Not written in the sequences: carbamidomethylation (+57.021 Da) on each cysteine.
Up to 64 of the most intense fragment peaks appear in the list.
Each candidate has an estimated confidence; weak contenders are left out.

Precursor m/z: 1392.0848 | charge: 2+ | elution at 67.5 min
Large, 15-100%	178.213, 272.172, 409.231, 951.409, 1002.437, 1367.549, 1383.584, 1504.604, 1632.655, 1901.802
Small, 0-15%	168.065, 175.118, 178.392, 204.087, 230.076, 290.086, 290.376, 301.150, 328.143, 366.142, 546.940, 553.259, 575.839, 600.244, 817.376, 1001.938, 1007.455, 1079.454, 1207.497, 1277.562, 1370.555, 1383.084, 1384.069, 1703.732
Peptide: GGDVASMYTPTAQHCQMMCTFHPR
Certainty: very strong, 99%
Competing matches: none in contention
PTMs: only the fixed ones
Calculated mass: 2782.1543 Da
Matched intensity: 64%
Organism: Macaca mulatta
Observed mass: 2782.155 Da
Stretches of unproven order: G1-D3, V4-Y8, P10-T11, C19-F21
Marked peaks:
- 1901.802: y15
- 272.172: y2
- 1504.604: y11
- 951.409: y15 2+
- 1632.655: y12
- 1367.549: y10
- 1383.584: precursor-NH3 2+
- 409.231: y3
- 1002.437: y16 2+ M+1
- 817.376: y6
- 1207.497: y9
- 1001.938: y16 2+
- 1079.454: y8
- 1703.732: y13
- 1383.084: precursor-H2O 2+
- 1277.562: y21 2+
- 600.244: b7-H2O
- 175.118: y1
- 301.150: internal TAQ
- 230.076: b3

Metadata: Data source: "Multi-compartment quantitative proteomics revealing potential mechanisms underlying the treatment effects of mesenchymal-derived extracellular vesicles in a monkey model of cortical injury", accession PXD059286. The origin of the sample is Macaca mulatta. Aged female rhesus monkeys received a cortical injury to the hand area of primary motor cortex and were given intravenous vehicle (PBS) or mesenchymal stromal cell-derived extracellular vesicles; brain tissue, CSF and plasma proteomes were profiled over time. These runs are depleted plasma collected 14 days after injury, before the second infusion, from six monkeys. Sample details: material: depleted plasma; health: cortical injury of primary motor cortex; time: 14 days after injury (before second infusion). The digest was prepared with trypsin. The fragmentation method was HCD, and the measurements were made on Orbitrap Fusion Lumos.